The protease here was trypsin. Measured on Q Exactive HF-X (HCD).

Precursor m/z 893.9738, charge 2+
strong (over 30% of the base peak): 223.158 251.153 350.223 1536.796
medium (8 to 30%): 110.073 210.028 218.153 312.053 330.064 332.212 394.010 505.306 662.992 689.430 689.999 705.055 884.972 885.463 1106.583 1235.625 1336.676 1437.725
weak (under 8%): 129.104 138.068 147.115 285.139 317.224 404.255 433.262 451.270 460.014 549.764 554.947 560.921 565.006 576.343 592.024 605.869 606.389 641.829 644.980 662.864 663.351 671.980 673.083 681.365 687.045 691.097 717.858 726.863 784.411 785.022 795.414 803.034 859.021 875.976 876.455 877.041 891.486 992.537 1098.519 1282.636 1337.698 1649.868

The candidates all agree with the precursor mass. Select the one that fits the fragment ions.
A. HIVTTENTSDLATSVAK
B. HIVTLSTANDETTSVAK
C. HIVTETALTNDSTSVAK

Choose A, HIVTTENTSDLATSVAK.

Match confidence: 99%
Identified fragments:
- 147.115: y(1)
- 218.153: y(2)
- 317.224: y(3)
- 404.255: y(4)
- 505.306: y(5)
- 576.343: y(6)
- 689.430: y(7)
- 891.486: y(9)
- 992.537: y(10)
- 1106.583: y(11)
- 1235.625: y(12)
- 1336.676: y(13)
- 1437.725: y(14)
- 1536.796: y(15)
- 1649.868: y(16)
- 251.153: b(2)
- 350.223: b(3)
- 451.270: b(4)
- 681.365: b(6)
- 795.414: b(7)
- 1098.519: b(10)
- 549.764: b(10)++
- 1282.636: b(12)
- 641.829: b(12)++
- 129.104: y(1)-H2O
- 332.212: b(3)-H2O
- 433.262: b(4)-H2O
- 663.351: b(6)-H2O
- 726.863: b(14)-H2O++
- 223.158: a(2)
- 884.972: precursor-H2O++
- 885.463: precursor-NH3++
- 110.073: imm. H